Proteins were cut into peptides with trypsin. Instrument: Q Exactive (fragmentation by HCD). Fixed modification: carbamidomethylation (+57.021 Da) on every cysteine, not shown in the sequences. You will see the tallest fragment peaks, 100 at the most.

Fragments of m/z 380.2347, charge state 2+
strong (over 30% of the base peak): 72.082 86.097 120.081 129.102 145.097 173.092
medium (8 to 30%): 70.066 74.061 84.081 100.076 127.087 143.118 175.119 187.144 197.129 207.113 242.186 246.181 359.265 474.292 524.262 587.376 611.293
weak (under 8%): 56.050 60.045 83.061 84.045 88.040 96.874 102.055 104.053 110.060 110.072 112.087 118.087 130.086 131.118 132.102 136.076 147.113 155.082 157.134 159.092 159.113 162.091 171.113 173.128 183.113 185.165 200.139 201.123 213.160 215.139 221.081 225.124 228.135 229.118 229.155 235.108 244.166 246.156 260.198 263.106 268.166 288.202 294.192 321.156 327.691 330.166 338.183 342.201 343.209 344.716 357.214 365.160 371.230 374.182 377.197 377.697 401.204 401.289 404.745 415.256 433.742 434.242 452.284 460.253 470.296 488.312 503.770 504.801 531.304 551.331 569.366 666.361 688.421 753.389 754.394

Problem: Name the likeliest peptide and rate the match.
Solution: ATLDLKV (confidence 99%)

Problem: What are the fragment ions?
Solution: immonium V = 72.082, immonium T = 74.061, immonium K-17 = 84.081, immonium L/I = 86.097, immonium D = 88.040, y1-18 = 100.076, y1 = 118.087, a2 = 145.097, b2-18 = 155.082, b2 = 173.092, internal-TL-28 = 187.144, internal-TL-18 = 197.129, internal-LD-28 = 201.123, internal-TL = 215.139, internal-LD = 229.118, y2-17 = 229.155, internal-LK = 242.186, y2 = 246.181, b3-18 = 268.166, y5(2+) = 294.192, internal-TLD = 330.166, internal-LDL = 342.201, y6(2+) = 344.716, internal-DLK = 357.214, y3 = 359.265, precursor-18(2+) = 371.230, b4 = 401.204, internal-LDLK = 470.296, y4 = 474.292, y5-18 = 569.366, y5 = 587.376, y6 = 688.421

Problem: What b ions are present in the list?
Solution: b2 and b4.